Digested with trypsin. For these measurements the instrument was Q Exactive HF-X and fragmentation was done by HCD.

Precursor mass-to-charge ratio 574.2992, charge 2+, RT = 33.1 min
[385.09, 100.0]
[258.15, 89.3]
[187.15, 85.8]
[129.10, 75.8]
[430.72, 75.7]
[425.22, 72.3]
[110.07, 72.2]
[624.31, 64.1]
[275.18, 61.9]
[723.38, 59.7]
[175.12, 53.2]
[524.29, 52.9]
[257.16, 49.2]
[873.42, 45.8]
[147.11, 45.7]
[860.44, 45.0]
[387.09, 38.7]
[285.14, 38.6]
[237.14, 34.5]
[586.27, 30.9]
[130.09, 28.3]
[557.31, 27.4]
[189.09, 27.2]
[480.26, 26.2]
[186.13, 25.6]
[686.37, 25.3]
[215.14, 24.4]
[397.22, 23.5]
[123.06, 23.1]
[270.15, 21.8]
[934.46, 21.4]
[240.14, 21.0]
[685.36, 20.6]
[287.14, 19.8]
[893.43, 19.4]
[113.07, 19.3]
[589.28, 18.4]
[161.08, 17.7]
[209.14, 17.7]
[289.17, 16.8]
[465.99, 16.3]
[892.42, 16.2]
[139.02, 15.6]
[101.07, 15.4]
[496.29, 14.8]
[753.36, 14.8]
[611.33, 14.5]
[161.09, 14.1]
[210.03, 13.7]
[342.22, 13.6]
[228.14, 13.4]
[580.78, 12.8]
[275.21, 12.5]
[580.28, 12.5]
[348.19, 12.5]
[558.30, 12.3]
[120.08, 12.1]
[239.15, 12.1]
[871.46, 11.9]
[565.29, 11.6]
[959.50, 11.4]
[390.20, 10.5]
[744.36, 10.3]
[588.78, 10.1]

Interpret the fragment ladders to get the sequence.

The precursor at m/z 574.2992 with charge 2+ has a neutral mass of 1146.584 Da.

Here is the y series, read from the C-terminus and starting from water plus a proton (19.018):
y1 147.11: +128.09 = K
y2 275.18: +128.07 = Q
y(n) 624.31: +349.13 = a gap that may be W + Y (this step gives no order)
y(n) 723.38: +99.07 = V
y(n) 860.44: +137.06 = H
y(n) 959.50: +99.06 = V
What remains between the final y ion and the whole peptide (MH+)? 188.09 = a gap that may be S + T (this step gives no order)

Here is the b series, read from the N-terminus and starting from a proton (1.007):
b2 189.09: +188.08 = a gap that may be S + T (this step gives no order)
b4 425.22: +236.13 = a gap that may be H + V (this step gives no order)
b5 524.29: +99.07 = V
b6 611.33: +87.04 = S
b8 873.42: +262.09 = a gap that may be D + F, or M + M (this step gives no order)
Last b ion to MH+ minus water: 256.16 = a gap that may be K + Q (this step gives no order)

What the steps support is <gap 188.08>VHVS<gap 262.09>QK; they leave the rest open.

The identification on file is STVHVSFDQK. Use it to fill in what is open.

188.08: ST, 188.080 by calculation
262.09: FD, 262.095 by calculation
The whole peptide comes to 1146.567 Da, against 1146.584 measured.

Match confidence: firm, 99%
Matched peaks:
101.07 imm Q
110.07 imm H
120.08 imm F
129.10 y1-H2O
130.09 y1-NH3
147.11 y1
161.09 a2
189.09 b2
209.14 internal-VH-CO
237.14 internal-VH
257.16 y2-H2O
258.15 y2-NH3
270.15 b3-H2O
275.18 y2
397.22 a4
425.22 b4
430.72 y7^2
480.26 y8^2
496.29 a5
524.29 b5
565.29 prec-H2O^2
611.33 b6
624.31 y5
723.38 y6
860.44 y7
873.42 b8
959.50 y8